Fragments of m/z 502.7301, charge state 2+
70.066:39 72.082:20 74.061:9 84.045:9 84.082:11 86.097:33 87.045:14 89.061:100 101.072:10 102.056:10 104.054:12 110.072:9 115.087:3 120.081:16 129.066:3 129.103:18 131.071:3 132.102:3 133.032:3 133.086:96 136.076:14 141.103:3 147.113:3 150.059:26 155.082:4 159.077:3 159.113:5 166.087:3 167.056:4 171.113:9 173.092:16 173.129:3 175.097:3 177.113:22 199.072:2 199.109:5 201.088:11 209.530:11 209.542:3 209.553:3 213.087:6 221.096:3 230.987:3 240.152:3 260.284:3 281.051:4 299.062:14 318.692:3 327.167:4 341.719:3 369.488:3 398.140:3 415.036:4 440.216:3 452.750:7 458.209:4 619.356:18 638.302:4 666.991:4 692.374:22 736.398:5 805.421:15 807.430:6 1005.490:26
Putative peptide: TPQMPTQAM
P(correct): 99%
Mods: none | Explained intensity: 18% | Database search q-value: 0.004 | Source protein: Stromal membrane-associated protein 2 (SMAP2, Q8WU79) | Organism: Homo sapiens | Measured neutral mass: 1003.446 Da | Stretches of unproven order: T1-P2, P5-Q7
Fragment assignments: y1 = 150.059, y2 = 221.096, b2 = 199.109, b3 = 327.167, b4 = 458.209, b6-H2O = 638.302, a1 = 74.061, a2 = 171.113, immonium P = 70.066, immonium Q-NH3 = 84.045, immonium Q = 101.072, immonium M = 104.054

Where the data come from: Material from Homo sapiens was analysed. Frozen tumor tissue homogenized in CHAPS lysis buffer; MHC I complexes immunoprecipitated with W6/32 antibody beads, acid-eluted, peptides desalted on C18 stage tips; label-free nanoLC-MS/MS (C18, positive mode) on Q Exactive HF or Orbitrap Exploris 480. Sample details: material: lung tumor tissue; clinical group: non-small cell lung carcinoma; extract: MHC class I immunoprecipitation (W6/32), eluted peptides. The analysis was done without digesting the sample with a protease.